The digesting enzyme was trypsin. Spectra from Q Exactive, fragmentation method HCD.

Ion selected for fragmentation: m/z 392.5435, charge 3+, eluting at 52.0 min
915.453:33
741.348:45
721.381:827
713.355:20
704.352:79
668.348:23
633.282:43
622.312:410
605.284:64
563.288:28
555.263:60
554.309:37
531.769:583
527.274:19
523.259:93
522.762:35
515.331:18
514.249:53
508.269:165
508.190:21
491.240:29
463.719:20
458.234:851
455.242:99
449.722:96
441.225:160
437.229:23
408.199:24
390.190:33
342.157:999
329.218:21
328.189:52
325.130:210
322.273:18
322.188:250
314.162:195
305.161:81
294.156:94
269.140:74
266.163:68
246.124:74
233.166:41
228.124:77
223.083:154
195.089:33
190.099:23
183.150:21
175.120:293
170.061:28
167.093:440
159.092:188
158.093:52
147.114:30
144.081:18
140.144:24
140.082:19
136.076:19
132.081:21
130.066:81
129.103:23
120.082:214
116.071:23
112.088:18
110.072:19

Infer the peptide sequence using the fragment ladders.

The precursor is at m/z 392.5435, its charge is 3+, and its neutral mass is 1174.609 Da.

y series | from C-terminus | start H2O + H+ (19.018):
y1 175.120: +156.102 = R
y2 322.188: +147.068 = F
y3 508.269: +186.081 = W
y4 622.312: +114.043 = N
y5 721.381: +99.069 = V
y6 915.453: +194.072 = H(+57.02)
What remains between the final y ion and the whole peptide (MH+)? 260.16 = a mass that would fit F + L/I

Starting from a proton (1.007), the b series reads from the N-terminus:
b(n) 455.242: +454.235 = a stretch that the mass alone does not identify
b(n) 554.309: +99.067 = V
b(n) 668.348: +114.039 = N
Delta (MH+ - H2O - last b): 489.26 = a stretch that the mass alone does not identify

So far the sequence reads [260.16]H(+57.02)VNWFR, with masses in place of the unread parts.

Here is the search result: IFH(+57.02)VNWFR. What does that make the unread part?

260.16 Da is IF, whose residues add up to 260.152.
Its calculated mass is 1174.604 Da, and the precursor gives 1174.609.

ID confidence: 0.90
Fragment annotation: y1+ at 175.120; y2+ at 322.188; y3+ at 508.269; y4+ at 622.312; y5+ at 721.381; y6+ at 915.453; y6++ at 458.234; y7++ at 531.769; b3+ at 455.242; b3++ at 228.124; b4+ at 554.309; b5+ at 668.348; y1-NH3+ at 158.093; y2-NH3+ at 305.161; y3-NH3+ at 491.240; y3-NH3++ at 246.124; y4-NH3+ at 605.284; y5-NH3+ at 704.352; y6-NH3++ at 449.722; y7-NH3++ at 523.259; b3-H2O+ at 437.229; a2+ at 233.166; internal H(+57.02)V-CO at 266.163; internal H(+57.02)V at 294.156; internal FH(+57.02)-CO at 314.162; internal FH(+57.02) at 342.157; internal H(+57.02)VN at 408.199; internal FH(+57.02)V at 441.225; immonium H at 110.072; immonium R-NH3 at 112.088; immonium F at 120.082; immonium W at 159.092